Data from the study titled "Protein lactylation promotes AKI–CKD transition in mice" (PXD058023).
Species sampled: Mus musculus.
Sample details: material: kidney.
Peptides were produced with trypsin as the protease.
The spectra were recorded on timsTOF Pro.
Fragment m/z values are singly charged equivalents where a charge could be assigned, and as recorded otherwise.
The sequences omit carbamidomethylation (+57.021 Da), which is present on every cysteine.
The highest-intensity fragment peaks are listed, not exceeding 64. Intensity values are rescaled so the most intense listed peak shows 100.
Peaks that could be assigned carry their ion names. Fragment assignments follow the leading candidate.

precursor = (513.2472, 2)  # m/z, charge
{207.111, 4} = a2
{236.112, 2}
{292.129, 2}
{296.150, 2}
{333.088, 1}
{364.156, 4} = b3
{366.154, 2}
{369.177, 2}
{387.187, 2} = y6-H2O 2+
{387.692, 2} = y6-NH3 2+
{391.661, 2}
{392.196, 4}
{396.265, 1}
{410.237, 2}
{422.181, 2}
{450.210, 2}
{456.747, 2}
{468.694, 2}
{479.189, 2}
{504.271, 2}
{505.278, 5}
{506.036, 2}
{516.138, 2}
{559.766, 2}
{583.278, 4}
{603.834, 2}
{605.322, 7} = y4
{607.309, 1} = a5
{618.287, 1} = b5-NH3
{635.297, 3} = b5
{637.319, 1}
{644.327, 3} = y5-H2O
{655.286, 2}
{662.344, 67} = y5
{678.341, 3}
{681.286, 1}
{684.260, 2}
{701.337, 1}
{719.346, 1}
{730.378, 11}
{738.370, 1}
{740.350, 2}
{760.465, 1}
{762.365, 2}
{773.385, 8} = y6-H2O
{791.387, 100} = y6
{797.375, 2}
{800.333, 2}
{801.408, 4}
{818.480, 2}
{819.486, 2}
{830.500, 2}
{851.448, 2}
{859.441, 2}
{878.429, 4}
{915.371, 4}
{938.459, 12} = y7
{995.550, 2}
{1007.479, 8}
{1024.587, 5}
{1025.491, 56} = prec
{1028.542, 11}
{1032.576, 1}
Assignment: SFEGK(+86.04)TDR
Reliability: fairly confident, 90%
Modifications: hydroxyisobutyrylation on K5 | Formula: C43H68N12O17 | Explained intensity: 68% | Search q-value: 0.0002 | Protein: Insulin-degrading enzyme (Ide, Q9JHR7) | Protein positions: 484-491 | Taxon: Mus musculus | Measured neutral mass: 1024.480 Da | Order not fixed by the main ion series: T6-R8